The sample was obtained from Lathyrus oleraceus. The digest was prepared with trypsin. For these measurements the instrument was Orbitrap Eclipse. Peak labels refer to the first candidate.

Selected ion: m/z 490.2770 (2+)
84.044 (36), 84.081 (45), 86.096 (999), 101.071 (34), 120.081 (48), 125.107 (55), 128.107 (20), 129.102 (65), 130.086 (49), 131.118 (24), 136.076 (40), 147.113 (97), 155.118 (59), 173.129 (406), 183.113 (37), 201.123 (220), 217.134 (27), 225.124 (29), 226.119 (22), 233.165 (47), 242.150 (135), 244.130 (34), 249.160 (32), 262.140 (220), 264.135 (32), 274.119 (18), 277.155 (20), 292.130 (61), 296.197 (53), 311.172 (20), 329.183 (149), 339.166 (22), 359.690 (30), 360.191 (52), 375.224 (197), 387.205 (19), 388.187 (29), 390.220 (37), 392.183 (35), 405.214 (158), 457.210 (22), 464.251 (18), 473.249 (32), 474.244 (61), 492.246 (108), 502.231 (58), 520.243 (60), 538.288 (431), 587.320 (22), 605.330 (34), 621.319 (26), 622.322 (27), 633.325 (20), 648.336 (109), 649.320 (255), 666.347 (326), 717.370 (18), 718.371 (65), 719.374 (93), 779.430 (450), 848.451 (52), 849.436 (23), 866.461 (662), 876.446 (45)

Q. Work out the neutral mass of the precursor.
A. 978.539 Da, from (m/z − 1.00728) × 2.

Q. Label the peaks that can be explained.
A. 147.113 y1 +K | 262.140 y2 +D | 375.224 y3 +L | 538.288 y4 +Y | 666.347 y5 +Q | 779.430 y6 +I | 390.220 y6 2+ | 866.461 y7 +S | 201.123 b2 +LS | 605.330 b5 +IQY | 129.102 y1-H2O | 130.086 y1-NH3 | 244.130 y2-H2O | 648.336 y5-H2O | 649.320 y5-NH3 | 848.451 y7-H2O | 849.436 y7-NH3 | 183.113 b2-H2O | 296.197 b3-H2O | 587.320 b5-H2O | 173.129 a2 | 242.150 int IQ | 249.160 int YL-CO | 264.135 int QY-CO | 277.155 int YL | 292.130 int QY | 311.172 int SIQ-H2O | 329.183 int SIQ | 392.183 int YLD | 405.214 int IQY | 492.246 int SIQY | 520.243 int QYLD | 84.044 immonium Q-NH3 | 84.081 immonium K-NH3 | 86.096 immonium L/I | 101.071 immonium Q | 136.076 immonium Y

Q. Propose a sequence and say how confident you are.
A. LSIQYLDK
Confidence in the match: 99%

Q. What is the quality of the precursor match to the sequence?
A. Expected m/z 490.2766; deviation +0.9 ppm.

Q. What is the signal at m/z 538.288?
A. At m/z 538.288: y4, corresponding to the last 4 residues (YLDK), charge 1+.

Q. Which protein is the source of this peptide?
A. Protein TOC75, chloroplastic (TOC75, Q43715, Pisum sativum), residues 360 to 367 (shared; other genes: 1).

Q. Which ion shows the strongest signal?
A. That peak, m/z 86.096, is immonium L/I: the immonium ion of leucine or isoleucine.